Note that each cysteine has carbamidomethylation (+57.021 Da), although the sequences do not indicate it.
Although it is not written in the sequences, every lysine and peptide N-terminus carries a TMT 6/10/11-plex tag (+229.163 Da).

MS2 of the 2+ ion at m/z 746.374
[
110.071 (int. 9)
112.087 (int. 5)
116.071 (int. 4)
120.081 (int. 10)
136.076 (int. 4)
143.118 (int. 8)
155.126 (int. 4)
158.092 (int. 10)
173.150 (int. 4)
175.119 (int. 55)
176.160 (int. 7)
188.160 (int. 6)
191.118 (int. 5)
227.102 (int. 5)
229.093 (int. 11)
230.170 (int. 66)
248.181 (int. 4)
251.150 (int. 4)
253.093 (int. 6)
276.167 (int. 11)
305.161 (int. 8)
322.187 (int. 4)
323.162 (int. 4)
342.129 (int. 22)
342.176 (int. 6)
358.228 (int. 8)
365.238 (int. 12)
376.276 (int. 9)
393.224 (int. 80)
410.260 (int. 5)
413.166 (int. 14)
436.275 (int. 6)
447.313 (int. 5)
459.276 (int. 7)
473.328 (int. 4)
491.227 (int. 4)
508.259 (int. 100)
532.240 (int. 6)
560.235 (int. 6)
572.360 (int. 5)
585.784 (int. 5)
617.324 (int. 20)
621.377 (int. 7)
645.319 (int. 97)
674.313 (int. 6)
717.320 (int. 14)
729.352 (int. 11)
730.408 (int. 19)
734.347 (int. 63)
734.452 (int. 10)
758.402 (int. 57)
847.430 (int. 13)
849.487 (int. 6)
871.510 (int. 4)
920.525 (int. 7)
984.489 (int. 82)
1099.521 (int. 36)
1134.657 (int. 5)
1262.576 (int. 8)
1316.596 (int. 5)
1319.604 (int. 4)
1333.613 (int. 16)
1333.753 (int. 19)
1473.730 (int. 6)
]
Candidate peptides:
#1 YDHIPEDAFR - high
Modifications: only the fixed ones | Monoisotopic mass: 1490.7357 Da | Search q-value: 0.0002 | Neutral mass: 1490.733 Da
Fragment annotation:
110.07 → imm H
112.09 → imm R-NH3
120.08 → imm F
136.08 → imm Y
158.09 → y1-NH3
175.12 → y1
227.10 → PE internal
230.17 → intact tag
251.15 → HI internal
253.09 → DH internal
305.16 → y2-NH3
322.19 → y2
342.13 → PED internal
365.24 → a1
393.22 → y3
413.17 → PEDA internal
491.23 → y4-NH3
508.26 → b2
560.24 → PEDAF internal
585.78 → b8(2+)
617.32 → a3
645.32 → b3
717.32 → y6-NH3
730.41 → a4
734.35 → y6
758.40 → b4
847.43 → y7
984.49 → b6
1099.52 → b7

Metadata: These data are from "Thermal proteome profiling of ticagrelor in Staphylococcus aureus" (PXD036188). Species: Staphylococcus aureus. Conditions of this sample: tmt mix: ticagrelor doses and temperatures (2D thermal proteome profiling). Protease for the digest: trypsin. Analysis was carried out on Q Exactive.